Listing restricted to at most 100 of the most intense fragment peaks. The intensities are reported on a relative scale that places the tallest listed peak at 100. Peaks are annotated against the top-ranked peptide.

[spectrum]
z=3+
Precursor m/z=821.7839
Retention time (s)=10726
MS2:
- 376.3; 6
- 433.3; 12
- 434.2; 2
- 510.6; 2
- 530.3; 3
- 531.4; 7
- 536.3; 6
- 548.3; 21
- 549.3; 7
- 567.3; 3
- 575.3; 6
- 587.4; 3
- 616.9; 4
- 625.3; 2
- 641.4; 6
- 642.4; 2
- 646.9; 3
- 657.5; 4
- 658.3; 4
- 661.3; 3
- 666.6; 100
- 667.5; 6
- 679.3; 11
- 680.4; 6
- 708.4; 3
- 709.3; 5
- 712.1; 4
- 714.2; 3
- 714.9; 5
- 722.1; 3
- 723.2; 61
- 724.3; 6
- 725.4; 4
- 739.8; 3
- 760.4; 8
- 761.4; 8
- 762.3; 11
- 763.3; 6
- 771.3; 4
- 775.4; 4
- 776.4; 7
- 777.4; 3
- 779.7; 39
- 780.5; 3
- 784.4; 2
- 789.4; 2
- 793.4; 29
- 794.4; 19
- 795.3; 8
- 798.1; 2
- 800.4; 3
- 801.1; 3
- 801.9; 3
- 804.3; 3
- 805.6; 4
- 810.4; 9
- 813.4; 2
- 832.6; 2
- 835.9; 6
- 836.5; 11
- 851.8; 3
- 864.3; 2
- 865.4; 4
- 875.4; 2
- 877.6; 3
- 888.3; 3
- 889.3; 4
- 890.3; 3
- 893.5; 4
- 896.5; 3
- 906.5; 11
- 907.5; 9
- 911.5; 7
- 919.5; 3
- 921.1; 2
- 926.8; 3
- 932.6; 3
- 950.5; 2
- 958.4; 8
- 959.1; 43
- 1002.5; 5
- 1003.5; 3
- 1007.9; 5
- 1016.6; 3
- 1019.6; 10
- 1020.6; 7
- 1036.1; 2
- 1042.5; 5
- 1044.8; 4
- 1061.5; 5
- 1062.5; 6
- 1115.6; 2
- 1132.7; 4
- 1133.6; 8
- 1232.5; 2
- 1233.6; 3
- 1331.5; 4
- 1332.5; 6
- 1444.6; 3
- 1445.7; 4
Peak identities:
y1+ 376.3
y2+ 433.3
y3+ 548.3
y4+ 679.3
y5+ 793.4
y6+ 906.5
y7+ 1019.6
y8+ 1132.7
b3+ 575.3
b8+ 1061.5
b10+ 1232.5
b11++ 666.6
b12++ 723.2
b13++ 779.7
b16++ 958.4
y4-H2O+ 661.3
y5-H2O+ 775.4
y5-NH3+ 776.4
y7-NH3+ 1002.5
y8-NH3+ 1115.6
b4-H2O+ 658.3
y2+ isotope 434.2
y3+ isotope 549.3
y4+ isotope 680.4
y5-NH3+ isotope 777.4
y5+ isotope 794.4
y7-NH3+ isotope 1003.5
y7+ isotope 1020.6
Shortlist:
#1 (tmt)-M(ox)VVTGDNVGNVILLNMDGK(tmt) - 0.99
PTMs: a TMT 6/10/11-plex tag on the N-terminus, oxidation on M1 and a TMT 6/10/11-plex tag on K19
Elemental formula: C100[13C]8H185N25[15N]2O33S2
Calculated mass: 2462.3279 Da
Intensity explained: 54%
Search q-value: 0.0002
Source protein: DNA damage-binding protein 2 (DDB2, Q92466)
Protein positions: 215-233
Organism: Homo sapiens

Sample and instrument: Derived from Homo sapiens. Sample conditions: run type: fraction series; strain: Jurkat; material: cells; health: T-cell acute lymphoblastic leukemia cell line; time: 4 hours; tmt channels: vehicle (DMSO) x3, ALV1 1 µM, ALV2 1 µM; fraction: 4. Peptides were produced with trypsin as the protease. The fragmentation method was CID, and the measurements were made on Orbitrap Fusion Lumos. Fragment tolerance: 0.5 m/z.